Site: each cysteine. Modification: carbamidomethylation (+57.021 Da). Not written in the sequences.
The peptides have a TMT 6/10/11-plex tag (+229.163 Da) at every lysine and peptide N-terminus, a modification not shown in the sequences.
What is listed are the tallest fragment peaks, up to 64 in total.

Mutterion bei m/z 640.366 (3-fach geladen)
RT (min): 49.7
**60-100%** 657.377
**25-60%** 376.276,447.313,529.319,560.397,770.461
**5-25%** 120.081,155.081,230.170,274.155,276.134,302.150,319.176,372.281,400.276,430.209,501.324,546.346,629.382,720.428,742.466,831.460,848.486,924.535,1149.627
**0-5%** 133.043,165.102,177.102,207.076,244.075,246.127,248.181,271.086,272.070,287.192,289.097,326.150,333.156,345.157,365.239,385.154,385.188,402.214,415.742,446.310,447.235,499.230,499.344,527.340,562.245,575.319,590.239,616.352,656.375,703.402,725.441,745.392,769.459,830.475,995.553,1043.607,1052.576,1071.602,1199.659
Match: GLEQIPGFQCLAK
Certainty: almost certain
Mods: only the fixed ones | Elemental formula: C81[13C]8H145N19[15N]2O23S | Calculated mass: 1918.0752 Da | Matched intensity: 86% | Bonds covered: 12 of 12 | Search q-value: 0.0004 | Protein: Serine hydrolase RBBP9 (Rbbp9, O88350) | Organism: Rattus norvegicus | Residues whose order the peaks leave open: none
Peak annotations:
- imm. F, 120.081
- imm. C(cam), 133.043
- int. PG, 155.081
- cleaved tag, 230.170
- int. FQ, 276.134
- b1, 287.192
- int. QC, 289.097
- int. PGF, 302.150
- int. GFQ, 333.156
- int. CLA, 345.157
- a2, 372.281
- y1, 376.276
- b2, 400.276
- int. PGFQ, 430.209
- y2, 447.313
- a3, 501.324
- b3, 529.319
- y3, 560.397
- y8++, 575.319
- int. PGFQC, 590.239
- a4, 629.382
- b4, 657.377
- y4-NH3, 703.402
- y4, 720.428
- a5, 742.466
- b5, 770.461
- y5-NH3, 831.460
- y5, 848.486
- b7, 924.535
- y6, 995.553
- a8, 1043.607
- y7, 1052.576
- b8, 1071.602
- y8, 1149.627
- b9, 1199.659

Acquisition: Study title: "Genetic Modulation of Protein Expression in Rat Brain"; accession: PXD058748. The origin of the sample is Rattus norvegicus. Sample conditions: material: whole brain. Protein digestion was performed with trypsin. Acquisition: HCD on Orbitrap Fusion.